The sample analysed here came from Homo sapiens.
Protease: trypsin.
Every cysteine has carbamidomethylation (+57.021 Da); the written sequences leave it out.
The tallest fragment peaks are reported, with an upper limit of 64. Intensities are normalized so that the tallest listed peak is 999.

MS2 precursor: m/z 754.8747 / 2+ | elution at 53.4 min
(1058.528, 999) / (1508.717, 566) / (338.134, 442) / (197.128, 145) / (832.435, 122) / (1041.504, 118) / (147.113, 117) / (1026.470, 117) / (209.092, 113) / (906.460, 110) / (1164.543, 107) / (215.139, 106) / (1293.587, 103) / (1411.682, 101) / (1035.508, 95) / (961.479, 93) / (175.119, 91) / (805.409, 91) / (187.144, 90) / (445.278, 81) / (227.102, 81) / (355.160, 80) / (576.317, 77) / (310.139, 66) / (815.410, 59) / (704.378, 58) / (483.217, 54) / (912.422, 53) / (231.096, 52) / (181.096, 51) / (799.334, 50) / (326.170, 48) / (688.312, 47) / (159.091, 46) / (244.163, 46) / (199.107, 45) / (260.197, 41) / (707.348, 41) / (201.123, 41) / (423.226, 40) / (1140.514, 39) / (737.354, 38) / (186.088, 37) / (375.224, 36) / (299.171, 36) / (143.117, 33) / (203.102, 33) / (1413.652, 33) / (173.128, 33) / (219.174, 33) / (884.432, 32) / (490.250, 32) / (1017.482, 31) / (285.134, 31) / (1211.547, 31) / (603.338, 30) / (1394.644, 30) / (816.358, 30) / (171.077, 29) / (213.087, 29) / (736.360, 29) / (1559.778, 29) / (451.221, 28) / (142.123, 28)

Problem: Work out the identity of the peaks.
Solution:
1058.528 → y9
338.134 → b3
832.435 → y7
1041.504 → y9-NH3
147.113 → y1
209.092 → b2
961.479 → y8
445.278 → y4
227.102 → internal PE
355.160 → internal PEQ
576.317 → y5
310.139 → a3
815.410 → y7-NH3
704.378 → y6
483.217 → internal PEQQ
181.096 → a2
199.107 → internal PE-CO
260.197 → y2
423.226 → a4
186.088 → internal GQ
299.171 → internal GQL
451.221 → b4

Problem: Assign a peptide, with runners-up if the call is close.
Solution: (pyro)-QPELPEQQMGQLK
Estimated probability: 0.99

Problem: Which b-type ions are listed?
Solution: b2, b3 and b4.

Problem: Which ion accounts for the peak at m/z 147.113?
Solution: m/z 147.113 is y1: the last residue (K), charge 1+.

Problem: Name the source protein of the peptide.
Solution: Involucrin (IVL, P07476), residues 302 to 314.